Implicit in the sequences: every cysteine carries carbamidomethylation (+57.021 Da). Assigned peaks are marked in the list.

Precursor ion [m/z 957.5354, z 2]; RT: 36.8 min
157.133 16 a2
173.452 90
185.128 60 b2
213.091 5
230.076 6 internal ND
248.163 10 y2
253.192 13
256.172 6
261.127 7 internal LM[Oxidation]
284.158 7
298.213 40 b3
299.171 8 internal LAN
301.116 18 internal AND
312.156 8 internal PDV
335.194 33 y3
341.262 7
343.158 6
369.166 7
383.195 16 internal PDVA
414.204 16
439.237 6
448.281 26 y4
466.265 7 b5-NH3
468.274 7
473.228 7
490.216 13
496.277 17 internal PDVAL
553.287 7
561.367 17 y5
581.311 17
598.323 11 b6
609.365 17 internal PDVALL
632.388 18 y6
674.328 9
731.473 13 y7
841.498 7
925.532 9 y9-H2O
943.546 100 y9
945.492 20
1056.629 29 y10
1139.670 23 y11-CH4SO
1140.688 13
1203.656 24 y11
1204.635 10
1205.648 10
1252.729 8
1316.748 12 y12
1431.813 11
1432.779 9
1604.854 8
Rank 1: IALANDLM[Oxidation]LPDVALLSTK (very strong)
Elemental formula: C85H148N20O27S
Calculated mass: 1913.0544 Da
Explained intensity: 63%
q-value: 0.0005
Protein: Alcohol dehydrogenase, iron-dependent (adh, D5REA9)
Protein positions: 146-163
Measured neutral mass: 1913.056 Da
Residues whose order the peaks leave open: I1-A2, A4-D6, P10-D11, T17-K18

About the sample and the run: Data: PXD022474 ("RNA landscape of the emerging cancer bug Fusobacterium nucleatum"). The sample was obtained from Fusobacterium nucleatum subsp. nucleatum ATCC 23726. Proteins alkylated, acetone precipitated and trypsin digested; peptides desalted and analysed by nano LC-MS/MS on an Orbitrap Fusion with PicoView ion source. The sample: strain: ATCC 23726. The sample was digested using trypsin. Mass spectrometer Orbitrap Fusion, fragmentation HCD.